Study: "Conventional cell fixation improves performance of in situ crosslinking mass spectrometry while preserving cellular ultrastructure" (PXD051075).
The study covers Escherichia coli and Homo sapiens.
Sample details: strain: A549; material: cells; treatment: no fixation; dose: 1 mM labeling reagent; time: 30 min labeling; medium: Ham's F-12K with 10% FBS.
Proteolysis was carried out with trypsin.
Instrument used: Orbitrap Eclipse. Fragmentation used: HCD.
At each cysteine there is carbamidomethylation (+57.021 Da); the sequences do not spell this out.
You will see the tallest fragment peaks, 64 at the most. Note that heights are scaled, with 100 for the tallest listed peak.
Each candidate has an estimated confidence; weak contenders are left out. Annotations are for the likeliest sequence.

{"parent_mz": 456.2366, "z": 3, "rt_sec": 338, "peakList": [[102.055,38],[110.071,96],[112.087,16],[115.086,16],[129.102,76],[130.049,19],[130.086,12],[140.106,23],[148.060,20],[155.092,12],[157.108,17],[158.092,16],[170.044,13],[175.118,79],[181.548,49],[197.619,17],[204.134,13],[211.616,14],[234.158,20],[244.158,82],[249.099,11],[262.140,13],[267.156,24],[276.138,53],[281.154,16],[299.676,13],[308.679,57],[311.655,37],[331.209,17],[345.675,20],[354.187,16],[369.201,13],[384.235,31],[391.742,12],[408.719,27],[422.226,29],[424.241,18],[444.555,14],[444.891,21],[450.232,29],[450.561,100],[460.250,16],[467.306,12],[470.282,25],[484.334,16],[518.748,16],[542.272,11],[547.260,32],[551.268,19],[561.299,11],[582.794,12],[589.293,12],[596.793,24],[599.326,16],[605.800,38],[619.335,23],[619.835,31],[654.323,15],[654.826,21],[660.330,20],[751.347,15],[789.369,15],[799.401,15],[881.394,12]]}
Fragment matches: immonium E at 102.055, immonium H at 110.071, immonium R-NH3 at 112.087, b2++ at 157.108, y1-NH3+ at 158.092, y1+ at 175.118, b4-NH3++ at 281.154, y3+ at 331.209, b5-NH3++ at 345.675, b5++ at 354.187, int. RQH at 422.226, b3-NH3+ at 424.241, prec-H2O+++ at 450.232, prec-NH3+++ at 450.561, y4+ at 460.250, b8++ at 518.748, b9++ at 547.260, int. RQHE at 551.268, b4-NH3+ at 561.299, y5+ at 589.293, b10++ at 596.793, y10++ at 605.800, y6+ at 660.330, y7+ at 789.369
Sequence: RRQHEAEEGVR (0.75); or RQHEAEEGVRR (0.15)
More than one peptide fits the precursor and some of the fragments.
Observed mass: 1365.688 Da